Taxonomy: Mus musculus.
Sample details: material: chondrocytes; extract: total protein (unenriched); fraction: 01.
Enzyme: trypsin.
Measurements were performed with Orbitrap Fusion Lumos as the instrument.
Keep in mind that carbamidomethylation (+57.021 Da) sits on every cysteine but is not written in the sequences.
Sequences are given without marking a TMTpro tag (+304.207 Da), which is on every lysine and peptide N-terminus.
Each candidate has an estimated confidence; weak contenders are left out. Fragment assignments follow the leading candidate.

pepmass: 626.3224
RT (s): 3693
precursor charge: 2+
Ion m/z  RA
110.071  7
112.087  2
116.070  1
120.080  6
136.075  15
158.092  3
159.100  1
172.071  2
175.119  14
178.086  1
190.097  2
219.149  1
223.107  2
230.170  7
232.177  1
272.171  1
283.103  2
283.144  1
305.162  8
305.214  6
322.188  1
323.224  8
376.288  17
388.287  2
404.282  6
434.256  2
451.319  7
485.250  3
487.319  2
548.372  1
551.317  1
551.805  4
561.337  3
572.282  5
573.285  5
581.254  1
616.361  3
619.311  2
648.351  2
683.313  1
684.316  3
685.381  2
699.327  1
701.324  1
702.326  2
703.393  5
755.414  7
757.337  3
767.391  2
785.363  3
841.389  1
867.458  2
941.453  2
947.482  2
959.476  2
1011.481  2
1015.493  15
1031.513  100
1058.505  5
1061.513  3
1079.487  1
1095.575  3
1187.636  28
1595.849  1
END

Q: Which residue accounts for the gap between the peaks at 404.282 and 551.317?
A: Difference 147.035, in line with methionine (M) with oxidation (residue mass 147.035).

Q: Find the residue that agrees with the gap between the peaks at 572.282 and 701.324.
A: gap=129.042; residue=glutamate (E); residue mass=129.043

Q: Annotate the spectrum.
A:
mz,ion
175.119,y1+ +R
322.188,y2+ +F
485.250,y3+ +Y
572.282,y4+ +S
701.324,y5+ +E
404.282,b1+ +V
551.317,b2+ +M[Oxidation]
767.391,b4+ +ES
158.092,y1-NH3+
305.162,y2-NH3+
683.313,y5-H2O+
487.319,b2-CH4SO+
616.361,b3-CH4SO+
703.393,b4-CH4SO+
376.288,a1+
112.087,Imm-R-NH3
120.080,Imm-F
136.075,Imm-Y
305.214,intact tag

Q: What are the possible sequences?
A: VM[Oxidation]ESYFR
Est. probability: 0.99

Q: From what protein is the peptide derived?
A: Prolyl 3-hydroxylase 1 (P3h1, Q3V1T4), residues 551 to 557.

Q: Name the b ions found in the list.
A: b1, b2 and b4.